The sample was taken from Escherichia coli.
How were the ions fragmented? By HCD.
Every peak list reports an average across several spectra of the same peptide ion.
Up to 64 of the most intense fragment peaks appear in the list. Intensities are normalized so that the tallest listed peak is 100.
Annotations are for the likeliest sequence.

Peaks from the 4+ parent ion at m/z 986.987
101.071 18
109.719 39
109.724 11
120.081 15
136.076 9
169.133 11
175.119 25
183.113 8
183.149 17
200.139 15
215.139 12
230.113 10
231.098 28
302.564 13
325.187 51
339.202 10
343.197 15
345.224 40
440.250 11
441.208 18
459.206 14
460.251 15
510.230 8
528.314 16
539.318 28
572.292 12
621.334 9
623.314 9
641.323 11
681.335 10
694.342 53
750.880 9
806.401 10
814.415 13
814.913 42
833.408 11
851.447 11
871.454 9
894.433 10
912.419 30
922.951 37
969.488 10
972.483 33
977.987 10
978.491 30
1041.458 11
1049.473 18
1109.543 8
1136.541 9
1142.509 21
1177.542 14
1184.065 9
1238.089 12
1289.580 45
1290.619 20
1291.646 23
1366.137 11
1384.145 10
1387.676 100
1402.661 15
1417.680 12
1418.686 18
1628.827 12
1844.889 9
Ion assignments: 101.071 Imm-Q, 120.081 Imm-F, 136.076 Imm-Y, 175.119 y1, 215.139 b2, 230.113 internal TQ, 325.187 b3-H2O, 339.202 internal PIQ, 343.197 b3, 440.250 b4, 441.208 internal PGSAQ, 539.318 b5, 694.342 y11²⁺, 750.880 y12²⁺, 833.408 y6, 894.433 y15²⁺, 922.951 y16²⁺, 972.483 y17²⁺, 1049.473 y8, 1177.542 y9, 1238.089 y22²⁺, 1290.619 y10, 1387.676 y11, 1844.889 y16
Possible peptides:
#1 ITQPVPGSAQSIGSFSNGC[+57.0215]IVGADTLPIQSEHYQVMR | very likely
Formula: C170H270N48O56S2
Intensity explained: 45%
Cleavages seen: 15 of 36
Protein match: Penicillin-insensitive murein endopeptidase (mepA, P0C0T5)
Location: 26-62
Taxon: Escherichia coli